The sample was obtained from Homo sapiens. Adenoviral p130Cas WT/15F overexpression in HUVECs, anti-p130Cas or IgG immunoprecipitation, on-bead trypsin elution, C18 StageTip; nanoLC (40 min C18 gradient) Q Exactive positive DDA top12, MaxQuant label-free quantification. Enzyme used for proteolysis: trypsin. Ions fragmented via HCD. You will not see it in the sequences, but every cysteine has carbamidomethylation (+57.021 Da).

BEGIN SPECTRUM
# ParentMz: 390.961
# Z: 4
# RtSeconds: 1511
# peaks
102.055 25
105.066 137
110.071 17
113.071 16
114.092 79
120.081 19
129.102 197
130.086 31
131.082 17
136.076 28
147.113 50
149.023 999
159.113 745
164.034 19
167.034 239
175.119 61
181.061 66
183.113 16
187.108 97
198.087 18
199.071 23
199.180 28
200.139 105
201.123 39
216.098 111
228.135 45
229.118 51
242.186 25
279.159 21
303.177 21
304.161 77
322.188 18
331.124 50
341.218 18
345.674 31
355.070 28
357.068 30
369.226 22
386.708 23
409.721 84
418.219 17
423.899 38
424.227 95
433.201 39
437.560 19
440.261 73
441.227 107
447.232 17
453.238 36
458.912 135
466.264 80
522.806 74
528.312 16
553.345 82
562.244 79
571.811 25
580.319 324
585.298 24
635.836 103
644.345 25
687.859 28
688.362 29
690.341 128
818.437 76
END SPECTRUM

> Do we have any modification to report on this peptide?
No modifications to list.

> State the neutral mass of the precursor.
First m/z − 1.00728, then × 4: 1559.815 Da.

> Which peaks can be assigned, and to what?
175.119 -> y_1 +R | 304.161 -> y_2 +E | 433.201 -> y_3 +E | 562.244 -> y_4 +E | 690.341 -> y_5 +K | 345.674 -> y_5 2+ | 818.437 -> y_6 +K | 409.721 -> y_6 2+ | 466.264 -> y_7 2+ +I | 522.806 -> y_8 2+ +L | 580.319 -> y_9 2+ +D | 644.345 -> y_10 2+ +Q | 687.859 -> y_11 2+ +S | 458.912 -> y_11 3+ | 187.108 -> b_2 +SV | 571.811 -> y_9-NH3 2+ | 635.836 -> y_10-NH3 2+ | 159.113 -> a_2 | 386.708 -> precursor-NH3 4+ | 198.087 -> int. SQ-H2O | 201.123 -> int. DL-CO | 216.098 -> int. SQ | 229.118 -> int. DL | 242.186 -> int. IK | 331.124 -> int. SQD | 102.055 -> Imm-E | 688.362 -> y_11 2+ M+1

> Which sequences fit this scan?
SVSQDLIKKEEER
Assignment confidence: 0.99

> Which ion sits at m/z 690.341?
The signal at m/z 690.341 is annotated y_5: the last 5 residues (KEEER), charge 1+.